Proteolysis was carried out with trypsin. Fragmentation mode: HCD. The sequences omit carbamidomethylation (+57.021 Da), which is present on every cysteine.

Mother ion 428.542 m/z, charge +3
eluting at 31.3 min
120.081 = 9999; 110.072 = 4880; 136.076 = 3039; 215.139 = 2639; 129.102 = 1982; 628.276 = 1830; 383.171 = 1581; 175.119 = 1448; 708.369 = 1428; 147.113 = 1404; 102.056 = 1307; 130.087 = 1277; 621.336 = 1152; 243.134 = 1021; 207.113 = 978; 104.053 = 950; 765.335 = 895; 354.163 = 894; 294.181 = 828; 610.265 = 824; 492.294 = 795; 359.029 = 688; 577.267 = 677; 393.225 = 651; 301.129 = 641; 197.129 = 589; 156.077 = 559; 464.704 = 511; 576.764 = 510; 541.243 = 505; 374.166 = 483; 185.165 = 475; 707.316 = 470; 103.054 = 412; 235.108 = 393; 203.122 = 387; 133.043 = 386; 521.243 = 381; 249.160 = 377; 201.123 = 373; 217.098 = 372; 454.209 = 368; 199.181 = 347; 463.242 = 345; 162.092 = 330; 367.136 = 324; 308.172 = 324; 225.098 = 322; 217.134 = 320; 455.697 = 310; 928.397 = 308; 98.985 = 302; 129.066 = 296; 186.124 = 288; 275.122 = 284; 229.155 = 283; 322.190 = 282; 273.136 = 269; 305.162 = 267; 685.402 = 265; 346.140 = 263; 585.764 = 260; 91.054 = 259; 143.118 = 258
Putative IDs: {"LELYHSSCFK": 0.99}
Modified residues: only the fixed ones; Monoisotopic mass: 1282.6016 Da; Bond coverage: 9 of 9; Order not shown by the fragments: none
Identified fragments: imm. E (102.056); imm. H (110.072); imm. F (120.081); y1-H2O (129.102); y1-NH3 (130.087); imm. C(cam) (133.043); imm. Y (136.076); y1 (147.113); a2 (215.139); int HS (225.098); b2 (243.134); int YH-CO (273.136); y2 (294.181); int YH (301.129); y6-H2O++ (374.166); y6++ (383.171); y3 (454.209); y7-H2O++ (455.697); y7++ (464.704); y8++ (521.243); y4 (541.243); y9-H2O++ (576.764); y9-H2O++ isotope (577.267); y9++ (585.764); y5-H2O (610.265); y5 (628.276); y6 (765.335); y7 (928.397)